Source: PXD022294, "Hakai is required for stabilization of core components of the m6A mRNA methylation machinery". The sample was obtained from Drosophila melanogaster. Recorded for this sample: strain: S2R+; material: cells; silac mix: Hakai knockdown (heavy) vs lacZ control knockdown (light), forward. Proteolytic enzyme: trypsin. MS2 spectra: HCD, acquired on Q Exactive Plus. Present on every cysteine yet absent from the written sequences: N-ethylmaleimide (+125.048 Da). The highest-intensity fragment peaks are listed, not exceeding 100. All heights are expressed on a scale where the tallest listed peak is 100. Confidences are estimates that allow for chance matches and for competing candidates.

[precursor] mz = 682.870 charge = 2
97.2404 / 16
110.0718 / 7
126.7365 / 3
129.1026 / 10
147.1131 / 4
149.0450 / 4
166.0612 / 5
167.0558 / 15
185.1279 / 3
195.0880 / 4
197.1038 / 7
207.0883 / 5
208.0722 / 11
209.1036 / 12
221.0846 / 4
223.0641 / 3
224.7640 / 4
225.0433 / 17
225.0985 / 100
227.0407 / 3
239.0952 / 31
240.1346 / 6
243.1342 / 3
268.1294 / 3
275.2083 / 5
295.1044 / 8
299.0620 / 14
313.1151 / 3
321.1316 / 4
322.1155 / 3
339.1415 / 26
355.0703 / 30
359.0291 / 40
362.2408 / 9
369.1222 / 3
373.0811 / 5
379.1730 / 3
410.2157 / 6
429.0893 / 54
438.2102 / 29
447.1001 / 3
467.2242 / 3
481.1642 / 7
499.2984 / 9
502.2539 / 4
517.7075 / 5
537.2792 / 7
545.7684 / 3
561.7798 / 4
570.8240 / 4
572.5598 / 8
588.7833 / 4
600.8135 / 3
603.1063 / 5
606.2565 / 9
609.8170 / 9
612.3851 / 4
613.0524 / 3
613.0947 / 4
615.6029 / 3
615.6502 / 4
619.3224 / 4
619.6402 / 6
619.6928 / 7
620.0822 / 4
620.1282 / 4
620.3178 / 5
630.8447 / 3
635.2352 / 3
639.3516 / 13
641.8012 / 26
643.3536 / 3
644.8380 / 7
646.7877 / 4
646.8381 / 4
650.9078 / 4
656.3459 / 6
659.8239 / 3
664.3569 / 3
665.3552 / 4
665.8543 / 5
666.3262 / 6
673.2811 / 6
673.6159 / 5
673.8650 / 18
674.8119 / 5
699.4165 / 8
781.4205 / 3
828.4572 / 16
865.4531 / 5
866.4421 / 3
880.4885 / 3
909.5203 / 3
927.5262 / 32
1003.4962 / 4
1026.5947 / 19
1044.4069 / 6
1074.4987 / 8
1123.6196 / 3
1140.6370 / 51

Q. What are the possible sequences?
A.
  SHNVVESLHSKK: 0.99

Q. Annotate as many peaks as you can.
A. y1 = 147.11, y2 = 275.21, y3 = 362.24, y4 = 499.30, y5 = 612.39, y6 = 699.42, y7 = 828.46, y8 = 927.53, y9 = 1026.59, y10 = 1140.64, y10^2+ = 570.82, y11^2+ = 639.35, b2 = 225.10, b3 = 339.14, b4 = 438.21, b5 = 537.28, b6 = 666.33, b8 = 866.44, b9 = 1003.50, b9^2+ = 502.25, b10^2+ = 545.77, b11^2+ = 609.82, y1-H2O = 129.10, y8-H2O = 909.52, y10-NH3 = 1123.62, y11-NH3^2+ = 630.84, b2-H2O = 207.09, b3-H2O = 321.13, b3-NH3 = 322.12, b11-H2O^2+ = 600.81, a2 = 197.10, a4 = 410.22, precursor-H2O^2+ = 673.87, int(ESLH) = 467.22, imm(H) = 110.07

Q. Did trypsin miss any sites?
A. 1 in total, after K11.

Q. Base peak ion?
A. Peak at m/z 225.0985, assigned b2: the first 2 residues (SH), charge 1+.

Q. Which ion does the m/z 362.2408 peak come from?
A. mz=362.2408; ion=y3; description=the last 3 residues (SKK), charge 1+